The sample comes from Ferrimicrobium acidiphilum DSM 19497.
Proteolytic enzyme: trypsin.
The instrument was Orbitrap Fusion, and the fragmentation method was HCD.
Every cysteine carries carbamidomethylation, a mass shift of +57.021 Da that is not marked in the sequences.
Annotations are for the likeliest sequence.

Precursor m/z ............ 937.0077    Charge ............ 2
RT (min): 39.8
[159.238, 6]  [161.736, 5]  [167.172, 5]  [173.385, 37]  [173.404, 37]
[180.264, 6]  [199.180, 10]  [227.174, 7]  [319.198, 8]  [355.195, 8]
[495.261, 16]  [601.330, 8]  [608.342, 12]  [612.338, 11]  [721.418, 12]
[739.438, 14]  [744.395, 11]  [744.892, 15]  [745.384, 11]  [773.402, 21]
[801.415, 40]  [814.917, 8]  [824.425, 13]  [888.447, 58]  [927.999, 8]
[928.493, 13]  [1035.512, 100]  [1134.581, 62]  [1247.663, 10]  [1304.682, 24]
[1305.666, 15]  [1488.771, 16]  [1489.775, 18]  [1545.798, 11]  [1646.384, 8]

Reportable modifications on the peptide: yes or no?
Modifications to report: none.

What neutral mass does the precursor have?
That works out to 1872.001 Da: (m/z − 1.00728) × 2.

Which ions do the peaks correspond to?
1035.51 y11+, 1134.58 y12+, 888.45 y10+, 801.42 y9+, 1304.68 y14+, 773.40 y17++, 1489.78 y16+ M+1, 1488.77 y16+, 744.89 y16++, 739.44 b8+, 928.49 precursor-NH3++, 721.42 b8-H2O+, 608.34 b7-H2O+, 1545.80 y17+, 744.40 y8+, 1247.66 y13+, 199.18 a2+, 814.92 y18-H2O++, 319.20 y3+, 928.00 precursor-H2O++, 227.17 b2+

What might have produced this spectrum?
{"LLTGPSGLVFSGPDAAATAK": "near certain"}

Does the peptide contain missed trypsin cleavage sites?
It has none.

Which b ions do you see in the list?
b2 and b8.

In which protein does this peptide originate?
Large ribosomal subunit protein uL10 (rplJ, A0A0D8FWM3), residues 76 to 95.